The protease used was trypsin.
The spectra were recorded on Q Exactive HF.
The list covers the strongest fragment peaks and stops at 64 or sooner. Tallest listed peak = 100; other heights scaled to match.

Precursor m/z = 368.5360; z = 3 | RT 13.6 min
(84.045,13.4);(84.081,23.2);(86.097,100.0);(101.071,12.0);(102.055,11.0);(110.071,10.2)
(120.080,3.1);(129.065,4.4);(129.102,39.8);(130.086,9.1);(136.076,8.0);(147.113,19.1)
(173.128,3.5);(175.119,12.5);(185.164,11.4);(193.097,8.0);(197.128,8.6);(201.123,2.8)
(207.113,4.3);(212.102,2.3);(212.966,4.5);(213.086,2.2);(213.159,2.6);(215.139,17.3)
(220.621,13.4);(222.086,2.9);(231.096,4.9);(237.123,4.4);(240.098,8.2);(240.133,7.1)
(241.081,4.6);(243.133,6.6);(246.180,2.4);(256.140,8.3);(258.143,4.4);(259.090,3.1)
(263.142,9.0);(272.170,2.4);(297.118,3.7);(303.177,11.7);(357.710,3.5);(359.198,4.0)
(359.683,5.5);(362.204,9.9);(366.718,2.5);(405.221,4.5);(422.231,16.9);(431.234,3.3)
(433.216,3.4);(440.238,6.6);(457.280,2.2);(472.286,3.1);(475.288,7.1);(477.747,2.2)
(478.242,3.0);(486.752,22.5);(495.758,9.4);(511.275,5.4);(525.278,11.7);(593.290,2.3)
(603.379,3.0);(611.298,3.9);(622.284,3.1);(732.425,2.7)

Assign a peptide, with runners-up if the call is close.
LEEEKLSQK - 0.99

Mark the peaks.
84.045 is E-H2O immonium, 84.081 is K-NH3 immonium, 86.097 is L/I immonium, 101.071 is Q immonium, 102.055 is E immonium, 129.102 is y(1)-H2O+, 130.086 is y(1)-NH3+, 147.113 is y(1)+, 173.128 is LS-CO internal, 201.123 is LS internal, 215.139 is a(2)+, 231.096 is EE-CO internal, 241.081 is EE-H2O internal, 243.133 is b(2)+, 258.143 is y(2)-NH3+, 259.090 is EE internal, 357.710 is y(6)-H2O++, 362.204 is y(3)+, 366.718 is y(6)++, 422.231 is y(7)-H2O++, 431.234 is y(7)++, 457.280 is y(4)-H2O+, 475.288 is y(4)+, 486.752 is y(8)-H2O++, 495.758 is y(8)++, 603.379 is y(5)+, 611.298 is b(5)-H2O+, 732.425 is y(6)+

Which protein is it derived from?
Coatomer subunit beta (COPB1, A0JN39), residues 647 to 655.

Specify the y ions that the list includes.
y1, y3, y4, y5, y6, y7 and y8.